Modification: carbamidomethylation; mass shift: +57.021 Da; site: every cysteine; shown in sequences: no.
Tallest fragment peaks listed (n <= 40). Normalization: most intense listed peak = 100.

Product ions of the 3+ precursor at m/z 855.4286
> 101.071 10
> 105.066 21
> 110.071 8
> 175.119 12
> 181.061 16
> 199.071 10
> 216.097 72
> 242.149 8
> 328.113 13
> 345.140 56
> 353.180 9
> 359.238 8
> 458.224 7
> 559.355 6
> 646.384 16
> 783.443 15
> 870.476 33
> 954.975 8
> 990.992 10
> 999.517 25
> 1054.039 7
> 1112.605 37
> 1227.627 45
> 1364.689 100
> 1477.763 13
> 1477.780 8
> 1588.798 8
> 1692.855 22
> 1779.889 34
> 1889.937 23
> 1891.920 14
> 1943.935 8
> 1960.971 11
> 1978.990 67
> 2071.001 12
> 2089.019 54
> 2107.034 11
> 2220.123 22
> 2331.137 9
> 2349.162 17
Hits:
1. SQELQAQSSQIHDLESHSTVLAR (high)
Mods: none
Elemental formula: C106H174N34O40
Precursor error: +0.5 ppm
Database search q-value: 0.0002
Measured neutral mass: 2563.264 Da
Annotation:
  101.071 immonium Q
  110.071 immonium H
  175.119 y1
  199.071 b2-NH3
  216.097 b2
  242.149 int(LQ)
  328.113 b3-NH3
  345.140 b3
  359.238 y3
  458.224 b4
  559.355 y5
  646.384 y6
  783.443 y7
  870.476 y8
  999.517 y9
  1054.039 y19++
  1112.605 y10
  1227.627 y11
  1364.689 y12
  1477.780 y13
  1588.798 y14-NH3
  1692.855 y15
  1779.889 y16
  1889.937 y17-H2O
  1960.971 y18-H2O
  1978.990 y18
  2089.019 y19-H2O
  2107.034 y19
  2220.123 y20
  2331.137 y21-H2O
  2349.162 y21

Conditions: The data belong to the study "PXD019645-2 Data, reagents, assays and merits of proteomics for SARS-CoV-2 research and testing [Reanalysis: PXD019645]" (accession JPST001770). Cleaved with trypsin. MS instrument: Orbitrap Fusion Lumos.